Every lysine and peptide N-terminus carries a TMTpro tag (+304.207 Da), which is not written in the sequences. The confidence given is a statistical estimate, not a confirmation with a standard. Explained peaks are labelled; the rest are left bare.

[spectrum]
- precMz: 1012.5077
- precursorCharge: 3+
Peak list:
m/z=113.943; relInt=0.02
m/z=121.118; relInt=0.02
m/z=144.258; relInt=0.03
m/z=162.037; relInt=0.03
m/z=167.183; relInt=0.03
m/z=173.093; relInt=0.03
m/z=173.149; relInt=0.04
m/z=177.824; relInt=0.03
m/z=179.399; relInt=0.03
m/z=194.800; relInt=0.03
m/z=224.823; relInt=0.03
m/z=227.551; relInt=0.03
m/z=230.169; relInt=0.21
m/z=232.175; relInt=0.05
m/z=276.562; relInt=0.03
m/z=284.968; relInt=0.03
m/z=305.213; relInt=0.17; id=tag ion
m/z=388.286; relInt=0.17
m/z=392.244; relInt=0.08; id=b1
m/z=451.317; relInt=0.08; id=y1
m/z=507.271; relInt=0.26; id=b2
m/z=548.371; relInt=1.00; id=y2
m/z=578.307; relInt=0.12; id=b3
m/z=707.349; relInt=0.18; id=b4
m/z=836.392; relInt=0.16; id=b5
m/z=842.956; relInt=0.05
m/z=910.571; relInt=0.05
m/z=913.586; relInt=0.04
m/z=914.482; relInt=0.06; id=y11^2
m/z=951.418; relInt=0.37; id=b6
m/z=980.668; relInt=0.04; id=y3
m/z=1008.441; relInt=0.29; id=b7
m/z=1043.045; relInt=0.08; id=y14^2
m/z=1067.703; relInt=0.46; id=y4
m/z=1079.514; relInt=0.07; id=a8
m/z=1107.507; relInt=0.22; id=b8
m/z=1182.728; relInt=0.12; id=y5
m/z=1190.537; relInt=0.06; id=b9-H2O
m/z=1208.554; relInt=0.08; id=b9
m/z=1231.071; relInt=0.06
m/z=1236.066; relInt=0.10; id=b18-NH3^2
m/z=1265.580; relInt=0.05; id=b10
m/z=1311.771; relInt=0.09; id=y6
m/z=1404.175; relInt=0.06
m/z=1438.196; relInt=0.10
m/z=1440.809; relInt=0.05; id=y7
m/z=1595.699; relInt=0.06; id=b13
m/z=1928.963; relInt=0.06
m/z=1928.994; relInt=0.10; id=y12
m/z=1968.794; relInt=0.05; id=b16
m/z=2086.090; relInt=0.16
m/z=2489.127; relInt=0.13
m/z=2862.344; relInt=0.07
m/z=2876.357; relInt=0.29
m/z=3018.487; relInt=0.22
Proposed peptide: SDAEEDGVTGSQDEEDSKPK
Estimated confidence: 0.99
Close rivals: n/a
Monoisotopic mass: 3034.5036 Da
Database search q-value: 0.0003
Order taken from the database: S11-D13

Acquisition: The sample was taken from Mus musculus. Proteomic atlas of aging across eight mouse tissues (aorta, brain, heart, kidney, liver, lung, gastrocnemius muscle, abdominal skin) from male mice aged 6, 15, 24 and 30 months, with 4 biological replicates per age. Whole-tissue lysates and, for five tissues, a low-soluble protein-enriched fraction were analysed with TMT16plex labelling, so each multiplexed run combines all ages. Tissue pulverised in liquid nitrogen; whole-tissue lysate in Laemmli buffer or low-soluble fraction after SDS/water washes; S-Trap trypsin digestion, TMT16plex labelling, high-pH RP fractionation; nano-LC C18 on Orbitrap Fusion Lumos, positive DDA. Recorded for this sample: strain: C57BL/6J; genotype: wild type; mixed in run: ages 6, 15, 24 and 30 months. Digested with trypsin. Mass spectrometer: Orbitrap Fusion Lumos.